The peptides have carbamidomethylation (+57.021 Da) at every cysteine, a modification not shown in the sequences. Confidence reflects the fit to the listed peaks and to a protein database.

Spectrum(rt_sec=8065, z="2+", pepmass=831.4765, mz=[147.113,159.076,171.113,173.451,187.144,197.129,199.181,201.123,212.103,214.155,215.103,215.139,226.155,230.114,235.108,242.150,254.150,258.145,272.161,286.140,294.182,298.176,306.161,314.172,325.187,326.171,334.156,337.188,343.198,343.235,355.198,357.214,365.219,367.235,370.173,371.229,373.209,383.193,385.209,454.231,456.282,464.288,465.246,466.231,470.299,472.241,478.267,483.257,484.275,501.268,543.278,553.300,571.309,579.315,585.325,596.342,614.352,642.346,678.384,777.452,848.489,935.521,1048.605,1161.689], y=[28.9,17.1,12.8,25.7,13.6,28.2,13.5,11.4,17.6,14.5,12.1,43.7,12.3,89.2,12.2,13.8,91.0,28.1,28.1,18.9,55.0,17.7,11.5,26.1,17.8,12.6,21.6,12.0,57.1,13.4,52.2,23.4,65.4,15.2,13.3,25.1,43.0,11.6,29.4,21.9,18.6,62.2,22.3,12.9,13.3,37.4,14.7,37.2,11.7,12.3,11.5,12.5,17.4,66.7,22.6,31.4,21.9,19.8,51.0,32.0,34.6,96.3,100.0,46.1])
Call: GTITQIISAVVDVAFK
Conf.: 99%
Next best: none
Elemental formula: C76H128N18O23
Bond coverage: 14 of 15
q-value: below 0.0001
Protein: ATP synthase subunit beta (atpD, D5RBY9)
Measured neutral mass: 1660.938 Da
Assigned peaks: 147.11 is y(1) | 294.18 is y(2) | 365.22 is y(3) | 464.29 is y(4) | 579.32 is y(5) | 678.38 is y(6) | 777.45 is y(7) | 848.49 is y(8) | 935.52 is y(9) | 1048.61 is y(10) | 1161.69 is y(11) | 159.08 is b(2) | 272.16 is b(3) | 373.21 is b(4) | 501.27 is b(5) | 614.35 is b(6) | 254.15 is b(3)-H2O | 355.20 is b(4)-H2O | 483.26 is b(5)-H2O | 596.34 is b(6)-H2O | 171.11 is int AV | 187.14 is int TI-CO | 197.13 is int TI-H2O | 201.12 is int IS | 212.10 is int TQ-H2O | 214.16 is int QI-CO | 215.10 is int VD | 215.14 is int TI | 230.11 is int TQ | 242.15 is int QI | 258.15 is int SAV | 286.14 is int DVA | 314.17 is int VVD | 325.19 is int ITQ-H2O | 343.20 is int ITQ | 357.21 is int SAVV | 371.23 is int ISAV | 385.21 is int AVVD | 456.28 is int ITQI

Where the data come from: Sampled organism(s): Fusobacterium nucleatum subsp. nucleatum ATCC 23726. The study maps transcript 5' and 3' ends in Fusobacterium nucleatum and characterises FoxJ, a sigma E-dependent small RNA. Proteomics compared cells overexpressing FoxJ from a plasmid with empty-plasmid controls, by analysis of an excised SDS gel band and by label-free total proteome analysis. The sample: strain: ATCC 23726; material: cells; genome: NZ_CP028109.1. The digesting enzyme was trypsin. Measured on Orbitrap Fusion (HCD).